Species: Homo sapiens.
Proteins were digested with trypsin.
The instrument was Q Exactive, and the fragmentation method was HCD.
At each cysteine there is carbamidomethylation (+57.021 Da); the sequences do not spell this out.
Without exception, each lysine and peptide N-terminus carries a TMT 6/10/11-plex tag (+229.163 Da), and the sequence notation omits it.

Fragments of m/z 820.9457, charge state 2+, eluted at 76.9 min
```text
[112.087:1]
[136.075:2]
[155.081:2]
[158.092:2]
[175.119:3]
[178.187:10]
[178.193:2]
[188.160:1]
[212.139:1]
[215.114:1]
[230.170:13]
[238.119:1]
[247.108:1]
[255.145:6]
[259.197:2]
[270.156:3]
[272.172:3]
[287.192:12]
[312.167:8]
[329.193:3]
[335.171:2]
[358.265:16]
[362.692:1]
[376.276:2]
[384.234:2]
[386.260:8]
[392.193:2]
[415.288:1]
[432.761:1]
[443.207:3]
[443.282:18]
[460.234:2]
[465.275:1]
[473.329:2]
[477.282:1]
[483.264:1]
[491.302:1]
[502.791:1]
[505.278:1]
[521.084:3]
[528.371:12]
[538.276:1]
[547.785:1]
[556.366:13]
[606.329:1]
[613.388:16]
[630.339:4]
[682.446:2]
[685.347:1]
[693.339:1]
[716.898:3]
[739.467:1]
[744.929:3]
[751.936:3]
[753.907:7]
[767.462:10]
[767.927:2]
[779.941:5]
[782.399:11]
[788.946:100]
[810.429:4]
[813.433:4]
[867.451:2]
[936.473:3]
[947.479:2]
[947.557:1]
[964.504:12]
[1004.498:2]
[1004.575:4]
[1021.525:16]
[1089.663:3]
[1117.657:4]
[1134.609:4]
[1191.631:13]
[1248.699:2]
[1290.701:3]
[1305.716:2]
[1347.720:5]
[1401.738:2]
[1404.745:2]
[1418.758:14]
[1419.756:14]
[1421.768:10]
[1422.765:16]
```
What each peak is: 175.119 = y1, 272.172 = y2, 329.193 = y3, 460.234 = y4, 630.339 = y6, 287.192 = b1, 386.260 = b2, 443.282 = b3, 556.366 = b4, 613.388 = b5, 767.462 = b7, 158.092 = y1-17, 255.145 = y2-17, 312.167 = y3-17, 443.207 = y4-17, 810.429 = y8-64, 867.451 = y9-64, 964.504 = y10-64, 1021.525 = y11-64, 1134.609 = y12-64, 1191.631 = y13-64, 1290.701 = y14-64, 947.557 = b9-64, 1004.575 = b10-64, 1117.657 = b11-64, 1248.699 = b12-64, 1305.716 = b13-64, 259.197 = a1, 358.265 = a2, 415.288 = a3, 528.371 = a4, 739.467 = a7, 788.946 = parent-64^2, 112.087 = imm. R-17, 230.170 = cleaved tag
Peptide candidates:
1. GVGLGPGPM(+15.99)GLMGPR	secure, 99%
Modified residues: oxidation on M9
Chemical formula: C68[13C]4H122N19[15N]O19S2
Intensity explained: 66%
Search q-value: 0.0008
Protein's organism: Homo sapiens
Neutral mass: 1639.877 Da
Residues the ladder does not order: P6-G7, P8-M9, G10-L11